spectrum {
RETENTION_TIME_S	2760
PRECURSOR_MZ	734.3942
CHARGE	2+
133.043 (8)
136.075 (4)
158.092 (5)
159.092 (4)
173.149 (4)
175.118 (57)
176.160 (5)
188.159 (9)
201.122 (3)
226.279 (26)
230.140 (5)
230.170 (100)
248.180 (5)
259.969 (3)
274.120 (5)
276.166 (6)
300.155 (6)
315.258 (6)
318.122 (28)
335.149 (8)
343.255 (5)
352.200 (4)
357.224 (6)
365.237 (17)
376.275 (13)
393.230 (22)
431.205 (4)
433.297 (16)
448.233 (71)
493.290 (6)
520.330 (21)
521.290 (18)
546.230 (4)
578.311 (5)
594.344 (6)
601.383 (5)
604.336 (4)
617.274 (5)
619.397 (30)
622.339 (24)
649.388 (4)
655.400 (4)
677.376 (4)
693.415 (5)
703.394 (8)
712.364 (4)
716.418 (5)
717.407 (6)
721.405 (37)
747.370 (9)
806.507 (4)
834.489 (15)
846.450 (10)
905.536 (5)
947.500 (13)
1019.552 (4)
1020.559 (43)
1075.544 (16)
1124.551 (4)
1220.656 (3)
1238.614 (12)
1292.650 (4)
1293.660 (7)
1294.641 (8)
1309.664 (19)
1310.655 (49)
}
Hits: {"(tmt)-YQTVIADIC(cam)R": "very strong, 99%"}
Theoretical neutral mass: 1466.7754 Da
Cleavages seen: 9 of 9
Precursor neutral mass: 1466.774 Da
Residues whose order the peaks leave open: none
Fragment matches:
ion	m/z
immonium C(cam)	133.043
immonium Y	136.075
y1-NH3	158.092
y1	175.118
TV internal	201.122
tag ion	230.170
IC(cam) internal	274.120
IAD internal	300.155
y2-NH3	318.122
y2	335.149
a1	365.237
b1	393.230
y3-NH3	431.205
y3	448.233
a2	493.290
b2	521.290
y4-NH3	546.230
a3	594.344
b3-H2O	604.336
y5-NH3	617.274
b3	622.339
a4	693.415
b4-H2O	703.394
b4	721.405
y6	747.370
b5	834.489
y7	846.450
b6	905.536
y8	947.500
b7	1020.559
y9	1075.544
b9	1293.660

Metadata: Sample species: Homo sapiens. Sample details: strain: SaOS-2; material: osteosarcoma cells; tmt mix: MST4 overexpression and empty vector control, three replicates each. The digest was prepared with trypsin. The measurements used Orbitrap Fusion as the mass spectrometer and HCD for fragmentation.